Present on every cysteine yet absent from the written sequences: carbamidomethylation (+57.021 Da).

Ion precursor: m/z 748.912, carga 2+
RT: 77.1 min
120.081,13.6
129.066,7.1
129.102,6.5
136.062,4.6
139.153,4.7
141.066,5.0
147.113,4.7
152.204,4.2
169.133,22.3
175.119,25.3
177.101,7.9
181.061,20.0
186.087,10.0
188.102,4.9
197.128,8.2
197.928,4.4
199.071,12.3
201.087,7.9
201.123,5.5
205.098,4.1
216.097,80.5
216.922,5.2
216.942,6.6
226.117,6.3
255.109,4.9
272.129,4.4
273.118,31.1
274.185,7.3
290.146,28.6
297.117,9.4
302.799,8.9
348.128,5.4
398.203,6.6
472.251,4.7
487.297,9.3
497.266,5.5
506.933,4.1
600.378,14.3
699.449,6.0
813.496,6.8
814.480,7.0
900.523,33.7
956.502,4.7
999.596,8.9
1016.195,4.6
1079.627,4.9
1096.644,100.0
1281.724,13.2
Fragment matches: {"internal PV-CO": 169.13, "y1": 175.12, "internal QG": 186.09, "a2": 188.10, "internal PV": 197.13, "b2-NH3": 199.07, "b2": 216.10, "internal QP": 226.12, "b3-H2O": 255.11, "b3": 273.12, "y2": 274.19, "internal PVSN": 398.20, "y4": 487.30, "y5": 600.38, "y6": 699.45, "y7": 813.50, "y8": 900.52, "y9": 999.60, "y10-NH3": 1079.63, "y10": 1096.64, "y12": 1281.72}
Match: SQGQPVSNVLNVVR
Est. probability: 99%
Chemical formula: C63H109N21O21
Matched intensity: 68%
Protein: Aminopeptidase N (pepN, B4EVC1)
Residues: 501-514
Taxon: Proteus mirabilis
Neutral mass: 1495.809 Da
Order not shown by the fragments: S1-Q2, N11-V12

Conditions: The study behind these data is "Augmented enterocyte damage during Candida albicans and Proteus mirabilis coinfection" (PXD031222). Species listed for the study: Candida albicans and Proteus mirabilis HI4320. Conditions of this sample: strain: HI4320; medium: KBM cell culture medium; treatment: none (unconditioned medium); time: 5 h. Protease used: trypsin. MS used: Q Exactive HF.